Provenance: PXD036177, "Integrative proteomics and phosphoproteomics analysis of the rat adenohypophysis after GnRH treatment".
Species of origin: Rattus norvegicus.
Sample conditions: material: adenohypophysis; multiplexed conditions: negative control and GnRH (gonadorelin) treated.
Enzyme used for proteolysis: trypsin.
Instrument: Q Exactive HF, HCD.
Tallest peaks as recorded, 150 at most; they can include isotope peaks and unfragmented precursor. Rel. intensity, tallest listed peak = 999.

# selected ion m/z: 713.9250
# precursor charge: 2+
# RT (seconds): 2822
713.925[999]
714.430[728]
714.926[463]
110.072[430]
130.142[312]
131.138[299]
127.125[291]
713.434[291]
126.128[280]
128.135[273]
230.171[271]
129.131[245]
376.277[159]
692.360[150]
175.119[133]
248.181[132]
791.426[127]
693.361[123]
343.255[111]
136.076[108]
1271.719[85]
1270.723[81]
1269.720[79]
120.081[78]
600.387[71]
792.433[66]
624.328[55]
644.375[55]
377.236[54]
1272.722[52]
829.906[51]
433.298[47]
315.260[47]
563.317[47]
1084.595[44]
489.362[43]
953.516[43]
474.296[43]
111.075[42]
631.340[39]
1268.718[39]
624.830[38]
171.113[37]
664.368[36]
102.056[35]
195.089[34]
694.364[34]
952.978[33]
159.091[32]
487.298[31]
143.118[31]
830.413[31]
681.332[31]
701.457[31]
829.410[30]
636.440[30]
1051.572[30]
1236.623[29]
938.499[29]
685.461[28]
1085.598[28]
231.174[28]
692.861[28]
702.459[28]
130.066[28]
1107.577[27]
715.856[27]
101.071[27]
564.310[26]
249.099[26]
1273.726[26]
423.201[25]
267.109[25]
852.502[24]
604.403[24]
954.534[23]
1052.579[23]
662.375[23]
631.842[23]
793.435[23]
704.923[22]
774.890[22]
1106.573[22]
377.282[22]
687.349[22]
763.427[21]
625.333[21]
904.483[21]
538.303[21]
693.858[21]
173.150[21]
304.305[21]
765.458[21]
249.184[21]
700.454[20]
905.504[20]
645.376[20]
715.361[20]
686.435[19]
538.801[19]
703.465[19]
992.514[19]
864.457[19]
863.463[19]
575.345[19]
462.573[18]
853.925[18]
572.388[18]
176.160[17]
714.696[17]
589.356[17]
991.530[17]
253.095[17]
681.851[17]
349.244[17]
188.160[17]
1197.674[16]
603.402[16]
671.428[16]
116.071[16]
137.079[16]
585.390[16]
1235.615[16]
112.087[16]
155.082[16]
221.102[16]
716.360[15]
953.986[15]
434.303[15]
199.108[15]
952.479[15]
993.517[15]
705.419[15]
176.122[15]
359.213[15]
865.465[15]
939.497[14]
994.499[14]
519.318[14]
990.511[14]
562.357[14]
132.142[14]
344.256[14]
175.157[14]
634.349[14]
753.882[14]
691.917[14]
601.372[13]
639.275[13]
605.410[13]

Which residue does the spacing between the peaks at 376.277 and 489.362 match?
They sit 113.085 apart, and that matches leucine or isoleucine (L/I) (residue mass 113.084).

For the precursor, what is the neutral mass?
1425.835 Da [(m/z − 1.00728) × 2].

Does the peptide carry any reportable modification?
Yes, as follows: a TMT 6/10/11-plex tag on the N-terminus and a TMT 6/10/11-plex tag on K8.

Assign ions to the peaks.
376.277 y1, 489.362 y2, 852.502 y5, 1084.595 y7, 343.255 b1, 474.296 b2, 575.345 b3, 662.375 b4, 791.426 b5, 938.499 b6, 1051.572 b7, 315.260 a1, 763.427 a5, 704.923 precursor-H2O++, 713.925 precursor++, 102.056 imm. E, 120.081 imm. F, 230.171 tag ion, 126.128 tag reporter, 127.125 tag reporter, 128.135 tag reporter, 129.131 tag reporter, 130.142 tag reporter, 131.138 tag reporter, 132.142 tag reporter iso1, 231.174 tag ion iso1, 344.256 b1 iso1, 377.282 y1 iso1, 705.419 precursor-H2O++ iso1, 714.430 precursor++ iso1, 714.926 precursor++ iso2, 792.433 b5 iso1, 793.435 b5 iso2, 939.497 b6 iso1, 1052.579 b7 iso1, 1085.598 y7 iso1

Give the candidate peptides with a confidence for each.
[+229.1629]-LMTSEFLK[+229.1629] (99%)

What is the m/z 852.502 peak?
The peak at m/z 852.502 belongs to y5, i.e. the last 5 residues (SEFLK), charge 1+.

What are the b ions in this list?
b1, b2, b3, b4, b5, b6 and b7.